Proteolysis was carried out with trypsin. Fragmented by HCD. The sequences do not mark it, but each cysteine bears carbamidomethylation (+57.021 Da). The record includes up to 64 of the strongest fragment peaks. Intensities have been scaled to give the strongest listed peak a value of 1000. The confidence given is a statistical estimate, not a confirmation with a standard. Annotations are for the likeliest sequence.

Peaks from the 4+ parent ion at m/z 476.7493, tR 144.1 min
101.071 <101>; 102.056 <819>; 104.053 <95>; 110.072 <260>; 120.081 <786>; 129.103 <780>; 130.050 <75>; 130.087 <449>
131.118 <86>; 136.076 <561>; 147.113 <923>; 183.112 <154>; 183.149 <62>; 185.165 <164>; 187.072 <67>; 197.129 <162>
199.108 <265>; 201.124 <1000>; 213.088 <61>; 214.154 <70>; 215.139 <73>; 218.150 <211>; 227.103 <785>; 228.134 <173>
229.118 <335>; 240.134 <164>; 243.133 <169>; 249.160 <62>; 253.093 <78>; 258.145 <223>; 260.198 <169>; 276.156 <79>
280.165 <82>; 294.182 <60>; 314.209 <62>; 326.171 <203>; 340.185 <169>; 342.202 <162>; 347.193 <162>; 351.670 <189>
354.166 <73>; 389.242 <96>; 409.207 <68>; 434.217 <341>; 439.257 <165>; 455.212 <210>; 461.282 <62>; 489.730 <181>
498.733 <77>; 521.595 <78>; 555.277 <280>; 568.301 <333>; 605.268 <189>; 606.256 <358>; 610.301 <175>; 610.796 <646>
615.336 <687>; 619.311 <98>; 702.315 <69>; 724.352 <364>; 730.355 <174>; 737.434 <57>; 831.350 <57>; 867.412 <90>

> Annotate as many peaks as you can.
ion	m/z
y1	147.113
y2	276.156
y3	389.242
y5	615.336
y6	730.355
y7	867.412
y7^2	434.217
y8^2	498.733
y9^2	555.277
y10^2	619.311
y13^3	521.595
b2	229.118
b3	342.202
b4	439.257
b5	568.301
y1-H2O	129.103
y1-NH3	130.087
y2-H2O	258.145
y8-H2O^2	489.730
y10-H2O^2	610.301
y10-NH3^2	610.796
y12-H2O^2	724.352
a2	201.124
a3	314.209
internal PE-CO	199.108
internal DP	213.088
internal IE-CO	215.139
internal PE	227.103
internal VQ	228.134
internal IE	243.133
internal HD	253.093
internal DLP	326.171
internal LPE	340.185
internal DLPE	455.212
imm(Q)	101.071
imm(E)	102.056
imm(H)	110.072

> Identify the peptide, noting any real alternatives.
IDLPEVQIEHDPELEK [99%]

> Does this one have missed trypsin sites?
No missed sites.